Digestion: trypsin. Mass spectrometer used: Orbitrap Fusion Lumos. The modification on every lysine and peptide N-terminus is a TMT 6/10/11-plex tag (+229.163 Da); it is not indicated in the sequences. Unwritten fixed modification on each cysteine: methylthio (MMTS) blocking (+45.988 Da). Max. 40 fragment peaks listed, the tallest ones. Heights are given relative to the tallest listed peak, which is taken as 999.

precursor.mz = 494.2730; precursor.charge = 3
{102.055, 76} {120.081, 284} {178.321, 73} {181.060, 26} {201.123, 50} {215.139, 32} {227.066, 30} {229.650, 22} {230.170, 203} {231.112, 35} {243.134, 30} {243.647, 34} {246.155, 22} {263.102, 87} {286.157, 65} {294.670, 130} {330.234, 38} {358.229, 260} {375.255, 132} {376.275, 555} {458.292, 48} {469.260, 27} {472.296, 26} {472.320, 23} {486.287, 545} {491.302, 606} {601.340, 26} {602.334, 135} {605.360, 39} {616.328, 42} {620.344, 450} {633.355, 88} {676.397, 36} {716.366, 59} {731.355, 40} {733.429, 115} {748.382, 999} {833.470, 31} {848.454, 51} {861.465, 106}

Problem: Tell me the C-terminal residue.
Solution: Lysine (K)

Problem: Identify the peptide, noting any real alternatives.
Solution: QQFDLEN(deam)K (prob. 0.99)

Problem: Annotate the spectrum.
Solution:
- 376.275: y1+ +K
- 491.302: y2+ +N(deam)
- 246.155: y2++
- 620.344: y3+ +E
- 733.429: y4+ +L
- 848.454: y5+ +D
- 358.229: b1+ +Q
- 486.287: b2+ +Q
- 633.355: b3+ +F
- 748.382: b4+ +D
- 861.465: b5+ +L
- 602.334: y3-H2O+
- 469.260: b2-NH3+
- 616.328: b3-NH3+
- 731.355: b4-NH3+
- 330.234: a1+
- 458.292: a2+
- 605.360: a3+
- 833.470: a5+
- 215.139: int(LE-CO)
- 243.134: int(LE)
- 263.102: int(FD)
- 102.055: Imm-E
- 120.081: Imm-F
- 230.170: intact tag

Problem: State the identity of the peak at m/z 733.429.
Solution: The annotation at m/z 733.429 is y4+, which stands for the last 4 residues (LENK), charge 1+.

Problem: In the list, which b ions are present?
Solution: b1, b2, b3, b4 and b5.